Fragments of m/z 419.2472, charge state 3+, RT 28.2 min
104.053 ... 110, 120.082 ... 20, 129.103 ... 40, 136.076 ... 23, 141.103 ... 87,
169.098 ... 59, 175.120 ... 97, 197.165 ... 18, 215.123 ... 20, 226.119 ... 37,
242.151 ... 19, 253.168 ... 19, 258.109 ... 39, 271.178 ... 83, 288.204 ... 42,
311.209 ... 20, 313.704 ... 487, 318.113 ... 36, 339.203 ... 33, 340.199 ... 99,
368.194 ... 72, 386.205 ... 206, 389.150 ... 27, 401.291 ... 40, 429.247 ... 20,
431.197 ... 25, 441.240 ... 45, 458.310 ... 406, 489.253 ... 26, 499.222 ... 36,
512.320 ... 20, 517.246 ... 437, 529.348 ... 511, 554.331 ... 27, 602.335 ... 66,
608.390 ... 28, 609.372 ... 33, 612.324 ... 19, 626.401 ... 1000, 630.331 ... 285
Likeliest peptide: KAADMLPAGLLR
Certainty: 99%
Other possibilities: none found
PTMs: none | Molecular formula: C55H98N16O15S | Calculated monoisotopic mass: 1254.7118 Da | Precursor mass error: +6.3 ppm | Intensity explained: 92% | Bond coverage: 9 of 11 | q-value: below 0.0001
Fragment annotation:
  175.120 y1
  288.204 y2
  401.291 y3
  458.310 y4
  529.348 y5
  626.401 y6
  313.704 y6^2
  271.178 b3
  386.205 b4
  517.246 b5
  630.331 b6
  512.320 y5-NH3
  609.372 y6-NH3
  253.168 b3-H2O
  368.194 b4-H2O
  612.324 b6-H2O
  489.253 a5
  602.335 a6
  141.103 PA-CO internal
  169.098 PA internal
  226.119 PAG internal
  242.151 AGL internal
  258.109 AAD internal
  318.113 ADM internal
  339.203 LPAG internal
  389.150 AADM internal
  431.197 ADML internal
  104.053 immonium M

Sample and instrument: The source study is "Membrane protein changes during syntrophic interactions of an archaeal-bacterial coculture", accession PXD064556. The study covers Nitratidesulfovibrio vulgaris str. Hildenborough and Methanococcus maripaludis S2. Sample details: material: whole cells; medium: CCMA medium, anaerobic, 37 °C; time: stationary phase. Proteins were digested with trypsin. Fragmentation by HCD; spectra measured on Orbitrap Exploris 480.